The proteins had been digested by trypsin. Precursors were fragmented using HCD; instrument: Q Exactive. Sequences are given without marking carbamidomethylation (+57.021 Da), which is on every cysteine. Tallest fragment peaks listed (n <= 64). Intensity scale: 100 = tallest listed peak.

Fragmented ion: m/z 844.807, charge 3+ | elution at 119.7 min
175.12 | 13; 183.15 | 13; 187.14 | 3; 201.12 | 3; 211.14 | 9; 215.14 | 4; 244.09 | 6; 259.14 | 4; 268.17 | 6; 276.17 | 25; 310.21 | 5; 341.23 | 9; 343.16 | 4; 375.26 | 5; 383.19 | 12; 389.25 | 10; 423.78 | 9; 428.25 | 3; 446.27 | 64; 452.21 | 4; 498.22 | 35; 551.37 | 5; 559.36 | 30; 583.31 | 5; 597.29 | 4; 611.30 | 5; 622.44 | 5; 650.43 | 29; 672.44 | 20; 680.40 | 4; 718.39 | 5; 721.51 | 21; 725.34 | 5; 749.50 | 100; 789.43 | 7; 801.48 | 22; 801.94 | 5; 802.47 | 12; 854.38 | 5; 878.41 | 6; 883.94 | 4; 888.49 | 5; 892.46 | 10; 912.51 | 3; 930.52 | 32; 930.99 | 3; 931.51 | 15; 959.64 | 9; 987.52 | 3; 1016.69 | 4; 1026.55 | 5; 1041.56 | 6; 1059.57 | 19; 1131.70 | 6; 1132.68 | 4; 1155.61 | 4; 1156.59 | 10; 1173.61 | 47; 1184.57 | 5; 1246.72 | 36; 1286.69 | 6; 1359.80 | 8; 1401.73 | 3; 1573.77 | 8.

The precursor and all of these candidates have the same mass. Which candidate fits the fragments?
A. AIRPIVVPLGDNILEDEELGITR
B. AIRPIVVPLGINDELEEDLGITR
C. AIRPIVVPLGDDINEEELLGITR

Select C (AIRPIVVPLGDDINEEELLGITR).

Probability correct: 99%
Identified fragments: 175.12 is y1 +R | 276.17 is y2 +T | 389.25 is y3 +I | 446.27 is y4 +G | 559.36 is y5 +L | 672.44 is y6 +L | 801.48 is y7 +E | 930.52 is y8 +E | 1059.57 is y9 +E | 1173.61 is y10 +N | 1286.69 is y11 +I | 1401.73 is y12 +D | 1573.77 is y14 +GD | 892.46 is y16(2+) +PL | 341.23 is b3 +AIR | 551.37 is b5 +PI | 650.43 is b6 +V | 749.50 is b7 +V | 375.26 is b7(2+) | 423.78 is b8(2+) +P | 959.64 is b9 +L | 1131.70 is b11 +GD | 1246.72 is b12 +D | 1359.80 is b13 +I | 680.40 is b13(2+) | 801.94 is b15(2+) +NE | 930.99 is b17(2+) +EE | 259.14 is y2-NH3 | 912.51 is y8-H2O | 1041.56 is y9-H2O | 1155.61 is y10-H2O | 1156.59 is y10-NH3 | 883.94 is y16-NH3(2+) | 622.44 is a6 | 721.51 is a7 | 183.15 is internal PI-CO | 187.14 is internal IT-CO | 211.14 is internal PI | 215.14 is internal IT | 244.09 is internal NE | 268.17 is internal PLG | 310.21 is internal PIV | 343.16 is internal DIN | 383.19 is internal PLGD | 498.22 is internal PLGDD | 611.30 is internal PLGDDI